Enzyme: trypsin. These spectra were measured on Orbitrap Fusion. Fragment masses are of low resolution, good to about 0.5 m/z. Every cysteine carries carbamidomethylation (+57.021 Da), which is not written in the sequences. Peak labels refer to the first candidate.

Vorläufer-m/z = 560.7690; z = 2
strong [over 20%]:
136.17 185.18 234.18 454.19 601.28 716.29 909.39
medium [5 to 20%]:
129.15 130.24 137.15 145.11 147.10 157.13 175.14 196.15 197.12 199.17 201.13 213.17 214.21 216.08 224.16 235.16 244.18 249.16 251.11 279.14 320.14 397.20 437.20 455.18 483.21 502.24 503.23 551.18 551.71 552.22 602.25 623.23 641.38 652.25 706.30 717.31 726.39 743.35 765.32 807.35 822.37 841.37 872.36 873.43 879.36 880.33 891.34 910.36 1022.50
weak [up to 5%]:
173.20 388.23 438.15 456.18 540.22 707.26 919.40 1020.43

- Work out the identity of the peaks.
  y1 at 147.10 | y2 at 234.18 | y3 at 397.20 | y4 at 454.19 | y5 at 601.28 | y6 at 716.29 | y7 at 879.36 | y1-H2O at 129.15 | y2-H2O at 216.08 | y4-NH3 at 437.20 | b2-H2O at 224.16 | b3-NH3 at 388.23 | b4-H2O at 502.24 | b6-H2O at 706.30 | a2 at 214.21 | precursor-H2O^2+ at 551.71 | imm(Y) at 136.17 | y4 13C at 455.18 | y5 13C at 602.25 | y6 13C at 717.31 | y7 13C at 880.33

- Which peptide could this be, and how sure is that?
  1. QLYDFGYSK	99%